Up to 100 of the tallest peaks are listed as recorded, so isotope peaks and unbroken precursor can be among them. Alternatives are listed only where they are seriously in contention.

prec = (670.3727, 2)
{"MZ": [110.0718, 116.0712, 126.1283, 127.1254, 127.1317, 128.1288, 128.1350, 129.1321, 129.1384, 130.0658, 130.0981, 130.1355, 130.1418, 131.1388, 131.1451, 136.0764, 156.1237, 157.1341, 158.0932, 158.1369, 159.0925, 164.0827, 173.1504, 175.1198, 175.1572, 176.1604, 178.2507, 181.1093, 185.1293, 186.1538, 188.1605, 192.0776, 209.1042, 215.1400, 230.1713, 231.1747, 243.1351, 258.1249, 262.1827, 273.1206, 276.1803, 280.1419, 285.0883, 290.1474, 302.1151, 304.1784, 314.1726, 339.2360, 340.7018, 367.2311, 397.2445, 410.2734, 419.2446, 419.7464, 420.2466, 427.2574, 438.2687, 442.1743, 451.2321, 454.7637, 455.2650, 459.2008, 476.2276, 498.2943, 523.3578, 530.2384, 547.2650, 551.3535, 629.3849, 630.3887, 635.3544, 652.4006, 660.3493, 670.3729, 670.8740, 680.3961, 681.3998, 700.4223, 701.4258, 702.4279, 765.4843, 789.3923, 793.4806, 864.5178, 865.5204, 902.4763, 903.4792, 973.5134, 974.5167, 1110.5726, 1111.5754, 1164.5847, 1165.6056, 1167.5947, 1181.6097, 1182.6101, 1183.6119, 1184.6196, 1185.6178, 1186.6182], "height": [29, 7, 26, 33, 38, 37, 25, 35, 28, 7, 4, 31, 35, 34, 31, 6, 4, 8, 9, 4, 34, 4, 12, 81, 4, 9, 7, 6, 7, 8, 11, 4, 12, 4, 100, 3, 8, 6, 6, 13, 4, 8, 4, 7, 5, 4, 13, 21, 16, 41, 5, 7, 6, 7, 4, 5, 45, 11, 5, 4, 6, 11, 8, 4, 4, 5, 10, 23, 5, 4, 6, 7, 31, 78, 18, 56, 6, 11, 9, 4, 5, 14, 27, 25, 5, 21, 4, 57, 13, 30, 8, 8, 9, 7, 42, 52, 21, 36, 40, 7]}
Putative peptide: (tmt)-HAIELAWDR
Conf.: near certain, 99%
Modifications: a TMT 6/10/11-plex tag on the N-terminus
Elemental formula: C58[13C]4H95N16[15N]O16
Calculated mass: 1338.7247 Da
Error: +4.6 ppm
Explained intensity: 72%
Source protein: Stage 0 sporulation protein A homolog (Dhaf_3481, B8FQ38)
Residues: 224-232
Organism: Desulfitobacterium hafniense
Neutral mass: 1338.731 Da
Peak identities: 175.12 = y1, 290.15 = y2, 476.23 = y3, 547.27 = y4, 660.35 = y5, 789.39 = y6, 902.48 = y7, 973.51 = y8, 367.23 = b1, 438.27 = b2, 551.35 = b3, 680.40 = b4, 340.70 = b4²⁺, 793.48 = b5, 397.24 = b5²⁺, 864.52 = b6, 158.09 = y1-NH3, 273.12 = y2-NH3, 459.20 = y3-NH3, 530.24 = y4-NH3, 339.24 = a1, 410.27 = a2, 523.36 = a3, 652.40 = a4, 765.48 = a5, 670.37 = prec²⁺, 157.13 = internal AI-CO, 185.13 = internal AI, 215.14 = internal IE-CO, 243.14 = internal IE, 258.12 = internal AW, 302.12 = internal WD, 314.17 = internal AIE, 427.26 = internal AIEL, 110.07 = H immonium, 159.09 = W immonium, 230.17 = tag ion, 126.13 = reporter, 127.13 = reporter, 127.13 = reporter, 128.13 = reporter, 128.14 = reporter, 129.13 = reporter, 129.14 = reporter, 130.14 = reporter, 130.14 = reporter, 131.14 = reporter, 131.15 = reporter, 231.17 = tag ion iso1, 670.87 = prec²⁺ iso1, 681.40 = b4 iso1, 865.52 = b6 iso1, 903.48 = y7 iso1, 974.52 = y8 iso1

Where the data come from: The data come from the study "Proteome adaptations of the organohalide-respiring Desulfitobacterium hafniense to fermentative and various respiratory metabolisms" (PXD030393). The sample is from Desulfitobacterium hafniense DCB-2. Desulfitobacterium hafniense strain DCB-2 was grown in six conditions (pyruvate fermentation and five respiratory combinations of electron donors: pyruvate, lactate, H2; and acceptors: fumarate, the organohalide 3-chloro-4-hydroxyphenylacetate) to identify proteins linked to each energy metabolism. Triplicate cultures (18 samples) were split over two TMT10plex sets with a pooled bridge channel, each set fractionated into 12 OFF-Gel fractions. Sample conditions: strain: DCB-2; material: cells; extract: OFF-Gel peptide fraction; fraction: 05. The protein sample was treated with trypsin for digestion. Precursors were fragmented using HCD; instrument: Orbitrap Fusion Lumos.